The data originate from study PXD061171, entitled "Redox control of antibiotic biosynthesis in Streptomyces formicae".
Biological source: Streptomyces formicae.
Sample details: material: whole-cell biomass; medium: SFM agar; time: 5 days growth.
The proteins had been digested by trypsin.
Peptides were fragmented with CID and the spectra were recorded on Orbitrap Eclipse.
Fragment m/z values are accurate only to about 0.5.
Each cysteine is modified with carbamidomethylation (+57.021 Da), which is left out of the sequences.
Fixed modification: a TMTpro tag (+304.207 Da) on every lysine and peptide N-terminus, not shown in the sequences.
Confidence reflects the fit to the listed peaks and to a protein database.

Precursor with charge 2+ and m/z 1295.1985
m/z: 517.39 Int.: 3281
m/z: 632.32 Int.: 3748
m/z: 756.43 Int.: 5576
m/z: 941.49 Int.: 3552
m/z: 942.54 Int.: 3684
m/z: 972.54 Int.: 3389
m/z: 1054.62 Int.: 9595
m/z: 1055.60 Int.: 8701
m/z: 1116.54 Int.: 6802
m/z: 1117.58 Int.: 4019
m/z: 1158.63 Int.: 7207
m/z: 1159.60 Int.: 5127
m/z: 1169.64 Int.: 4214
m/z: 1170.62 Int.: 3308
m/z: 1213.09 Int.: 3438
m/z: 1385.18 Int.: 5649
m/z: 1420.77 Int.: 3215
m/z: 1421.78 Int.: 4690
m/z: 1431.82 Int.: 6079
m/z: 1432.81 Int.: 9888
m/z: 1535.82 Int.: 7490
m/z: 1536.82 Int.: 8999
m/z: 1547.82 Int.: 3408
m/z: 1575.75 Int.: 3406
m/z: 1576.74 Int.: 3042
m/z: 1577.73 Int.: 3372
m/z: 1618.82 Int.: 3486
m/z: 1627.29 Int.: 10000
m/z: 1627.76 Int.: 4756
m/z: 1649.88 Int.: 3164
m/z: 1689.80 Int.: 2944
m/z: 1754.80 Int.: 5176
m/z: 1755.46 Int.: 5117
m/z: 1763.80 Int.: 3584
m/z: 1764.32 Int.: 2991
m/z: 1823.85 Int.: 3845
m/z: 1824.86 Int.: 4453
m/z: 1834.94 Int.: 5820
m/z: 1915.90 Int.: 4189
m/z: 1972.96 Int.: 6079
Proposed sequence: LVTGPEAADYVDINAPASVNIR (confidence 90%)
Modifications: only the fixed ones
Molecular formula: C108[13C]7H186N28[15N]2O37
Calculated monoisotopic mass: 2588.3771 Da
Error: +2.1 ppm
Bonds covered: 7 of 21
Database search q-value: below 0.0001
Protein: Fructose-1,6-bisphosphatase (KY5_5173c, A0A291QEP9)
Protein positions: 140-161
Protein's organism: Streptomyces formicae
Observed mass: 2588.382 Da
Assigned peaks:
m/z: 517.39 Int.: 3281 b(2)
m/z: 632.32 Int.: 3748 unknown
m/z: 756.43 Int.: 5576 y(7)
m/z: 941.49 Int.: 3552 y(9)
m/z: 942.54 Int.: 3684 unknown
m/z: 972.54 Int.: 3389 b(7)
m/z: 1054.62 Int.: 9595 y(10)
m/z: 1055.60 Int.: 8701 unknown
m/z: 1116.54 Int.: 6802 unknown
m/z: 1117.58 Int.: 4019 unknown
m/z: 1158.63 Int.: 7207 b(9)
m/z: 1159.60 Int.: 5127 b(9) isotope
m/z: 1169.64 Int.: 4214 y(11)
m/z: 1170.62 Int.: 3308 y(11) isotope
m/z: 1213.09 Int.: 3438 unknown
m/z: 1385.18 Int.: 5649 unknown
m/z: 1420.77 Int.: 3215 b(11)
m/z: 1421.78 Int.: 4690 unknown
m/z: 1431.82 Int.: 6079 y(13)
m/z: 1432.81 Int.: 9888 unknown
m/z: 1535.82 Int.: 7490 b(12)
m/z: 1536.82 Int.: 8999 unknown
m/z: 1547.82 Int.: 3408 unknown
m/z: 1575.75 Int.: 3406 unknown
m/z: 1576.74 Int.: 3042 unknown
m/z: 1577.73 Int.: 3372 unknown
m/z: 1618.82 Int.: 3486 unknown
m/z: 1627.29 Int.: 10000 unknown
m/z: 1627.76 Int.: 4756 unknown
m/z: 1649.88 Int.: 3164 unknown
m/z: 1689.80 Int.: 2944 unknown
m/z: 1754.80 Int.: 5176 unknown
m/z: 1755.46 Int.: 5117 unknown
m/z: 1763.80 Int.: 3584 unknown
m/z: 1764.32 Int.: 2991 unknown
m/z: 1823.85 Int.: 3845 unknown
m/z: 1824.86 Int.: 4453 unknown
m/z: 1834.94 Int.: 5820 unknown
m/z: 1915.90 Int.: 4189 unknown
m/z: 1972.96 Int.: 6079 unknown